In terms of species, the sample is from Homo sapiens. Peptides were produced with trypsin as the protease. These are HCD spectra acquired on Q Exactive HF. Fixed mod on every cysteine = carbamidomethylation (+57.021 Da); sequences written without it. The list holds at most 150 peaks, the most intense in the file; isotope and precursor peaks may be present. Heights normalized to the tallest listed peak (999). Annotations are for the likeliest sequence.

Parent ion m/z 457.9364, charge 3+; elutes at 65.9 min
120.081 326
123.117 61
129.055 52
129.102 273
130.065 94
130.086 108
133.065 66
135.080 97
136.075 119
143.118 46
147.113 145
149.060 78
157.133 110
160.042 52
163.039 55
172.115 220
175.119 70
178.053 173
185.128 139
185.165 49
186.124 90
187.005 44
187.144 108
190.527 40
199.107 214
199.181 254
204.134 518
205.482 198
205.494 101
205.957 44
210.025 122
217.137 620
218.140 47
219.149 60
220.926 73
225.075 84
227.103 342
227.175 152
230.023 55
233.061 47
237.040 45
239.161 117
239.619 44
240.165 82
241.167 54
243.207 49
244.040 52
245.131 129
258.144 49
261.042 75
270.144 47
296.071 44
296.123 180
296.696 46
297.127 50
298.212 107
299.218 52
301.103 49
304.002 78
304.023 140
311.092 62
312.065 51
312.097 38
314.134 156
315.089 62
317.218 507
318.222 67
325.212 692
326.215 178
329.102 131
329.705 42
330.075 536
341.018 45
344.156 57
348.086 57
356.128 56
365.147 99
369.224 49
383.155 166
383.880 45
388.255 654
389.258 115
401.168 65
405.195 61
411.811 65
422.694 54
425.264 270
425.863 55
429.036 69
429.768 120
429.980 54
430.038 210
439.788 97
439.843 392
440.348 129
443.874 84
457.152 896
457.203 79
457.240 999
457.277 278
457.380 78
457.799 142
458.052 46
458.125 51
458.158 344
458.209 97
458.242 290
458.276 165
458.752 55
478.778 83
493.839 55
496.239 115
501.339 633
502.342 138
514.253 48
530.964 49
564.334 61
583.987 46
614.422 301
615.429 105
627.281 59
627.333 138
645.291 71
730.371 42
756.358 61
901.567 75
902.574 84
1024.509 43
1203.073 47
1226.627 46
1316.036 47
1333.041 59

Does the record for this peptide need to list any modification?
No, there is none to report.

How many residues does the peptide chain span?
A total of 13 residues.

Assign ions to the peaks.
y1 (147.113) | y2 (204.134) | y3 (317.218) | y4 (388.255) | y5 (501.339) | y6 (614.422) | y9 (901.567) | y11++ (564.334) | b2 (245.131) | b6 (645.291) | y1-H2O (129.102) | y1-NH3 (130.086) | y2-H2O (186.124) | b6-H2O (627.281) | a2 (217.137) | int. PES-H2O (296.123) | int. LIA (298.212) | int. PES (314.134) | int. PESS (401.168) | int. PESSL (514.253) | int. PESSLL (627.333) | a2 M+1 (218.140) | int. PES-H2O M+1 (297.127) | y3 M+1 (318.222) | y4 M+1 (389.258) | y5 M+1 (502.342) | y6 M+1 (615.429) | y9 M+1 (902.574)

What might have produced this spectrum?
MLPESSLLIALGK, probability 99%

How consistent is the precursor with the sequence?
The theoretical m/z is 457.9354, which gives an error of +2.2 ppm.

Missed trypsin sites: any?
Zero.

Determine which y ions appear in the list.
y1, y2, y3, y4, y5, y6, y9 and y11.